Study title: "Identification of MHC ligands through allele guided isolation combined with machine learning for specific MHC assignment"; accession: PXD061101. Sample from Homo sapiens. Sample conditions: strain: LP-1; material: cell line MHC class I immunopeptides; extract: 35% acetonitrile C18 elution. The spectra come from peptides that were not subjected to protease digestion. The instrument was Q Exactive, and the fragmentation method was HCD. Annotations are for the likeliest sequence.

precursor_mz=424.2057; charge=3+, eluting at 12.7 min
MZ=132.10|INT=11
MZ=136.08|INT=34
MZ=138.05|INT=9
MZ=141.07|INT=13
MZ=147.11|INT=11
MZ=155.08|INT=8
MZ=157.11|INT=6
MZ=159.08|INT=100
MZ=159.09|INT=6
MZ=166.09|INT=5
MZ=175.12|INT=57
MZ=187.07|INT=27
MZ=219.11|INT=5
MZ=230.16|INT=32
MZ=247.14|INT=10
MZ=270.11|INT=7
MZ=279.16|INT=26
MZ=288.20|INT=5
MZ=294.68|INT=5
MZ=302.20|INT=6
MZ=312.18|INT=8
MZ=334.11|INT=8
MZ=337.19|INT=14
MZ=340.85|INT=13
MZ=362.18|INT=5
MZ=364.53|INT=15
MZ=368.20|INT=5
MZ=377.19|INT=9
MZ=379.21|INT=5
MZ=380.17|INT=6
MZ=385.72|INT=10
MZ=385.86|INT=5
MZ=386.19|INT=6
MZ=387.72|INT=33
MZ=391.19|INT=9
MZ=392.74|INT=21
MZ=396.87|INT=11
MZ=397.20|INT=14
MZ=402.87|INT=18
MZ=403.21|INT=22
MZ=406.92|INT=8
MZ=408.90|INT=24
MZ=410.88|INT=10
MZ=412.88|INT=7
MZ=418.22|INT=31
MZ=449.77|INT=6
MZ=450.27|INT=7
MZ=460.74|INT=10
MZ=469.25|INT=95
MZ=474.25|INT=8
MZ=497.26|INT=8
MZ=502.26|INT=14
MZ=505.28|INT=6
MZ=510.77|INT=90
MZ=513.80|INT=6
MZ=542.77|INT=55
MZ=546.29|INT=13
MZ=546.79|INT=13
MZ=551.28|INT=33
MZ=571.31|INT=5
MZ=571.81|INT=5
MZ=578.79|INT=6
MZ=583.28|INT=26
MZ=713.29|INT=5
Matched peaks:
mz,ion
175.12,y1
230.16,y3^2+
294.68,y4^2+
387.72,y5^2+
469.25,y6^2+
542.77,y7^2+
362.18,y7^3+
385.86,y8^3+
187.07,b2
334.11,b3
157.11,y1-18
379.21,y5-17^2+
460.74,y6-17^2+
510.77,y7-64^2+
270.11,b3-64
159.08,a2
402.87,prec-64^3+
136.08,imm. Y
159.09,imm. W
386.19,y8^3+ M+1
403.21,prec-64^3+ M+1
Candidate: DAM(+15.99)YWEKRR
Reliability: high, 99%
Elemental formula: C55H83N17O16S
Matched intensity: 56%
Backbone bonds with an ion: 7 of 8
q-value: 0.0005
Protein match: Nuclear factor interleukin-3-regulated protein (NFIL3, Q16649)
Organism: Homo sapiens
Observed mass: 1269.595 Da
Order not fixed by the main ion series: K7-R8